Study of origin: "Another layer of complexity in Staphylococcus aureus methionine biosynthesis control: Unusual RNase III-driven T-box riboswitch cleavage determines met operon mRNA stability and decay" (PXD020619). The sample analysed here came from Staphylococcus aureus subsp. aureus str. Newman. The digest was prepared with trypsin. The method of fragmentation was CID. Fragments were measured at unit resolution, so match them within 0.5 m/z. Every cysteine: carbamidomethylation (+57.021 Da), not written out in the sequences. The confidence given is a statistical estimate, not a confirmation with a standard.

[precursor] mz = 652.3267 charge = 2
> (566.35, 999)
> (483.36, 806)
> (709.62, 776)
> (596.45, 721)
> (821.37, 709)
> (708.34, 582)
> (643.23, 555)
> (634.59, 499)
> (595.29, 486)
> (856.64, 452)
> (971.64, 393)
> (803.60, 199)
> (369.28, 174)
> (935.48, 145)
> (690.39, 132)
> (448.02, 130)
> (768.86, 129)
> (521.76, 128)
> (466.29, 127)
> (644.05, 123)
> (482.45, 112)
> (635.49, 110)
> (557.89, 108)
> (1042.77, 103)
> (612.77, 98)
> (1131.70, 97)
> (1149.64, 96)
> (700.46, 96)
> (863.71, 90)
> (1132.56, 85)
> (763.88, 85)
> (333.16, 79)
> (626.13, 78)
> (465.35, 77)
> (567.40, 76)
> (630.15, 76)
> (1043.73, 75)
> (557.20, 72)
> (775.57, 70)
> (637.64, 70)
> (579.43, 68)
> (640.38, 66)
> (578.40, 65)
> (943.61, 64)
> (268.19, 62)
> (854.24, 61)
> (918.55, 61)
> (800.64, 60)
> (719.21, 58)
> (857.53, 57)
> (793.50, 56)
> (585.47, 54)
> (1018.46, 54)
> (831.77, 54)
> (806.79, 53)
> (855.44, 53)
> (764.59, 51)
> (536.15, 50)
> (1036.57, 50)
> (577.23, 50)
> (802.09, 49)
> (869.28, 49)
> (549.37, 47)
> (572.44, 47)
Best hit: GDCDFLLNTLK[+8.0142], probability 99%
Modified residues: a heavy SILAC label on K11; Calculated mass: 1302.6369 Da; Intensity explained: 70%; Bonds covered: 9 of 10; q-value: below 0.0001; Order not shown by the fragments: G1-D2
Ion assignments: 268.19 (y2), 369.28 (y3), 483.36 (y4), 596.45 (y5), 709.62 (y6), 856.64 (y7), 971.64 (y8), 1131.70 (y9), 566.35 (y9^2+), 333.16 (b3), 595.29 (b5), 708.34 (b6), 821.37 (b7), 935.48 (b8), 1036.57 (b9), 1149.64 (b10), 465.35 (y4-H2O), 466.29 (y4-NH3), 578.40 (y5-H2O), 579.43 (y5-NH3), 577.23 (b5-H2O), 690.39 (b6-H2O), 918.55 (b8-NH3), 1018.46 (b9-H2O), 793.50 (a7), 643.23 (parent-H2O^2+), 857.53 (y7 isotope)